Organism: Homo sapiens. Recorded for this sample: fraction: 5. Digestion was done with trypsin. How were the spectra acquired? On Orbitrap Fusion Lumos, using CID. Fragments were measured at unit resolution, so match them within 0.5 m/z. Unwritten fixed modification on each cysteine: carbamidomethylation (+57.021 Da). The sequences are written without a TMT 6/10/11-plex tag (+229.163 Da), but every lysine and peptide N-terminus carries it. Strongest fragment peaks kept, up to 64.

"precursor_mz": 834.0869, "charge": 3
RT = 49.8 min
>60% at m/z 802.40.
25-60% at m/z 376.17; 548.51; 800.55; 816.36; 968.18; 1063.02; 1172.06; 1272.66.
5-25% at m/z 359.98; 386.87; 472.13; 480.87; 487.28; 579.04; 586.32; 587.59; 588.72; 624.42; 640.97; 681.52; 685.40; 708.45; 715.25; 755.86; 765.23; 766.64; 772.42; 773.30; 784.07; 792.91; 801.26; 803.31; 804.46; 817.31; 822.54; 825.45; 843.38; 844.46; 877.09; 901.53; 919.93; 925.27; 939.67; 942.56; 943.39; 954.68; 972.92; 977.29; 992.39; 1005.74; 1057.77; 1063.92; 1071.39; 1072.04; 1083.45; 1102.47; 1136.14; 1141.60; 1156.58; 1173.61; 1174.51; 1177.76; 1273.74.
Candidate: EQVEQVCAVQQAESHGDK, 0.99
Mods: only the fixed ones | Theoretical neutral mass: 2499.2429 Da | Precursor error: -1.6 ppm | Matched intensity: 46% | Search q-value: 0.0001 | From protein: DNA repair protein REV1 (REV1, Q9UBZ9) | Position in protein: 952-969 | Order not fixed by the main ion series: E1-Q2, E4-Q5
Explained peaks: 376.17 is y1; 386.87 is y5^2; 487.28 is b2; 548.51 is y3; 586.32 is b3; 685.40 is y4; 755.86 is b11-H2O^2; 765.23 is b11^2; 772.42 is y5; 800.55 is b12^2; 825.45 is b5-H2O; 843.38 is b5; 901.53 is y6; 942.56 is b6; 943.39 is b6 isotope; 968.18 is b15-H2O^2; 977.29 is b15^2; 1005.74 is b16^2; 1063.02 is b17^2; 1102.47 is b7; 1156.58 is b8-NH3; 1173.61 is b8; 1174.51 is b8 isotope; 1272.66 is b9; 1273.74 is b9 isotope